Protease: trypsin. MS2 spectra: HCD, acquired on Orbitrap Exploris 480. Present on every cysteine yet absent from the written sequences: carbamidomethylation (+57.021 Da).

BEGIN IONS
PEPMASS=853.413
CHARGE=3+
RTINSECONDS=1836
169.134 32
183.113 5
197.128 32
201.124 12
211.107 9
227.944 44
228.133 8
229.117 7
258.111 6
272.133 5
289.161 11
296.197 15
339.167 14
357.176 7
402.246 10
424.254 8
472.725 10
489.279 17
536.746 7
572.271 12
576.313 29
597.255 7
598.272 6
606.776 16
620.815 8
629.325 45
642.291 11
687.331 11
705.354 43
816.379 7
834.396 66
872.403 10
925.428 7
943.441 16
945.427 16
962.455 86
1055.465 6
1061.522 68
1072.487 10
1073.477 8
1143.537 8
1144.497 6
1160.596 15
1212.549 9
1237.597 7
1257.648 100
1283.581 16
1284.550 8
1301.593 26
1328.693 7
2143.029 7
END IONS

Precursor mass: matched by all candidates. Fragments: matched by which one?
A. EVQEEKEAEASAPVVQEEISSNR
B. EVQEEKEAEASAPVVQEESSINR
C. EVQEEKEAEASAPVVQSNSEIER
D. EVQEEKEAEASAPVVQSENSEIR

Candidate B, EVQEEKEAEASAPVVQEESSINR.

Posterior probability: 0.99
Assigned peaks: 169.134 [internal PV-CO], 197.128 [internal PV], 201.124 [a2], 211.107 [b2-H2O], 228.133 [internal VQ], 229.117 [b2], 258.111 [internal QE], 272.133 [y2-NH3], 289.161 [y2], 296.197 [internal PVV], 339.167 [b3-H2O], 357.176 [b3], 402.246 [y3], 424.254 [internal PVVQ], 472.725 [y8-H2O²⁺], 489.279 [y4], 536.746 [b9²⁺], 572.271 [b10²⁺], 576.313 [y5], 597.255 [b5-H2O], 606.776 [b11-H2O²⁺], 620.815 [y11-NH3²⁺], 629.325 [y11²⁺], 642.291 [b12-H2O²⁺], 705.354 [y6], 816.379 [y7-H2O], 834.396 [y7], 872.403 [b7], 925.428 [b8-H2O], 943.441 [b8], 945.427 [y8-NH3], 962.455 [y8], 1055.465 [b9-NH3], 1061.522 [y9], 1072.487 [b9], 1143.537 [b10], 1160.596 [y10], 1212.549 [b11-H2O], 1257.648 [y11], 1283.581 [b12-H2O], 1284.550 [b12-NH3], 1301.593 [b12], 1328.693 [y12]